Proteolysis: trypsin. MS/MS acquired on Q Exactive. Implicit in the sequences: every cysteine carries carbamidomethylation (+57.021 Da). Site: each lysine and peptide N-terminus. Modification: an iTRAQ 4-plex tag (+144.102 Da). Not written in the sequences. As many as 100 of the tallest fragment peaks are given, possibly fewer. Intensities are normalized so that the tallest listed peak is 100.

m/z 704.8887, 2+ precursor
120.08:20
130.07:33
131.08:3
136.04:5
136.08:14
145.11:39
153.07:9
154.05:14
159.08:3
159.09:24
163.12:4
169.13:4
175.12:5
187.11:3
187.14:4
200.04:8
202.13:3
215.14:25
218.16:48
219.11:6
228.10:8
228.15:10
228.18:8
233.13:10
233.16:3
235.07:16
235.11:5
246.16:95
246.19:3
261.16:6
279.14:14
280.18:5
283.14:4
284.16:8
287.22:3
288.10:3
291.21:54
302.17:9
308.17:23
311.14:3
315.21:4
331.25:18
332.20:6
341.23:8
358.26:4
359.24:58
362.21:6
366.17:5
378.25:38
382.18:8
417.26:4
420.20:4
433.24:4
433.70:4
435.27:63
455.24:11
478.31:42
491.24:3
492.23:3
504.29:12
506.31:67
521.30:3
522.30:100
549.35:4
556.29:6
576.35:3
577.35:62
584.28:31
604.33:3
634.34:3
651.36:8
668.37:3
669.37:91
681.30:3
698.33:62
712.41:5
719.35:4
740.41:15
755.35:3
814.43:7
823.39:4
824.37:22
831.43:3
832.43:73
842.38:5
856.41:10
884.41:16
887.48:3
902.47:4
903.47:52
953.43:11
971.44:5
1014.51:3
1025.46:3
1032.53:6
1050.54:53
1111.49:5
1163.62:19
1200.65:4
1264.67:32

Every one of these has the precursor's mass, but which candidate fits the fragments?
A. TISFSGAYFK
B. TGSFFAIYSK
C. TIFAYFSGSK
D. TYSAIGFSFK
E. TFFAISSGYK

Which one? C, TIFAYFSGSK.

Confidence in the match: secure, 99%
Assigned peaks: 522.30 (y4), 246.16 (b1), 669.37 (y5), 832.43 (y6), 506.31 (b3), 435.27 (y3), 577.35 (b4), 359.24 (b2), 291.21 (y1), 1050.54 (y8), 903.47 (y7), 218.16 (a1), 478.31 (a3), 145.11 (intact tag), 378.25 (y2), 120.08 (immonium F), 1163.62 (y9), 331.25 (a2), 740.41 (b5), 136.08 (immonium Y), 504.29 (y4-18), 341.23 (b2-18), 651.36 (y5-18), 382.18 (int FAY), 814.43 (y6-18), 261.16 (int IF), 219.11 (int FA), 1032.53 (y8-18), 332.20 (int IFA), 712.41 (a5), 235.11 (int AY), 549.35 (a4), 417.26 (y3-18), 283.14 (int YF-28), 887.48 (b6), 311.14 (int YF), 233.16 (int IF-28)